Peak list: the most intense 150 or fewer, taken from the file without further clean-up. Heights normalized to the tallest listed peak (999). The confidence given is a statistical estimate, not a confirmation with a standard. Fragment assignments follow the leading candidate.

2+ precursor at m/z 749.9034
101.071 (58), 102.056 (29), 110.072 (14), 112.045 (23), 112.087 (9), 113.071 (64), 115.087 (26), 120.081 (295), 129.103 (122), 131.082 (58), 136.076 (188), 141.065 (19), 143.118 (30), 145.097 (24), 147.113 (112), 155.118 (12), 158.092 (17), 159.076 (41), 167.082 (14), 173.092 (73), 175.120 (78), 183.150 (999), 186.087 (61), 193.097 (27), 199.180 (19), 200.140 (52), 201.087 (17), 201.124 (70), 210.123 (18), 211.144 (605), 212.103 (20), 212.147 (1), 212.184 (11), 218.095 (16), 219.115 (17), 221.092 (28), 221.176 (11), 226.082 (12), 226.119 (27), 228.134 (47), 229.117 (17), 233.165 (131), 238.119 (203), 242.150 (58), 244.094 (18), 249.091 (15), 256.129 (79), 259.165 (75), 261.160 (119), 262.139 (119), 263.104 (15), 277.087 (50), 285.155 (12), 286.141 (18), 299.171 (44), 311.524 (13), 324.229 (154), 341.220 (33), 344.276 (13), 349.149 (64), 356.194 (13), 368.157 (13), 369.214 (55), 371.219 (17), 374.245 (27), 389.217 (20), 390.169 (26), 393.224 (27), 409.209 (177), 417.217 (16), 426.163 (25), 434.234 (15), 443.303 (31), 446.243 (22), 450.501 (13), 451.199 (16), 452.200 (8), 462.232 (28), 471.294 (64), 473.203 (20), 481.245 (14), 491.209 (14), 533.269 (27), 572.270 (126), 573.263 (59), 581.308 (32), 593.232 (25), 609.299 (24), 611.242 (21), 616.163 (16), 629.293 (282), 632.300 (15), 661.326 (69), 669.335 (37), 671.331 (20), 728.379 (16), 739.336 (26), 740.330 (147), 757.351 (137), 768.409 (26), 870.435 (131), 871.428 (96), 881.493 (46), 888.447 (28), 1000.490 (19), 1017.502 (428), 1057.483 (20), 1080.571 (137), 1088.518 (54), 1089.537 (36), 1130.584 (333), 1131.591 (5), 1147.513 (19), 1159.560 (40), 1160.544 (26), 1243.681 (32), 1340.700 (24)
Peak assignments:
147.113: y1
262.139: y2
409.209: y3
572.270: y4
629.293: y5
757.351: y6
870.435: y7
1017.502: y8
1130.584: y9
1243.681: y10
159.076: b2
256.129: b3
369.214: b4
129.103: y1-18
739.336: y6-18
740.330: y6-17
1000.490: y8-17
141.065: b2-18
238.119: b3-18
131.082: a2
228.134: a3
341.220: a4
158.092: internal-QG-28
183.150: internal-PI-28
186.087: internal-QG
193.097: internal-GY-28
211.144: internal-PI
221.092: internal-GY
233.165: internal-IF-28
242.150: internal-IQ
261.160: internal-IF
263.104: internal-FD
299.171: internal-IQG
324.229: internal-PII
349.149: internal-QGY
374.245: internal-IIF
389.217: internal-FIQ
426.163: internal-YFD
446.243: internal-FIQG
471.294: internal-PIIF
101.071: immonium Q
120.081: immonium F
136.076: immonium Y
212.147: internal-PI 13C
1131.591: y9 13C
Best candidate: GTPIIFIQGYFDK
Confidence: high, 99%
Modified residues: none | Monoisotopic mass: 1497.7868 Da | Mass error: +3.7 ppm | Bond coverage: 11 of 12 | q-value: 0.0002 | From protein: Coenzyme F420:L-glutamate ligase-like domain-containing protein (TPE_2291, S5ZWJ7) | Neutral mass: 1497.792 Da | Stretches of unproven order: G1-T2
Apparently also in the isolation window: M[+15.9949]ELTVVGINIAAENLQAAESR/3 at m/z 749.06, with y1 175.120, b2 277.087, b3 390.169, y4 462.232, y5 533.269, y6 661.326, y8 888.447

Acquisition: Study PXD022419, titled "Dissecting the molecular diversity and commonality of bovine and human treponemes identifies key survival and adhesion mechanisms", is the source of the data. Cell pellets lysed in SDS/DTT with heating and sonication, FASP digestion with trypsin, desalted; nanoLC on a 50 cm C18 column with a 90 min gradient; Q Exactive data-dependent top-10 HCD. Sample details: organism: Treponema pedis; material: cell pellet. The sample was digested using trypsin. Data acquired on Q Exactive.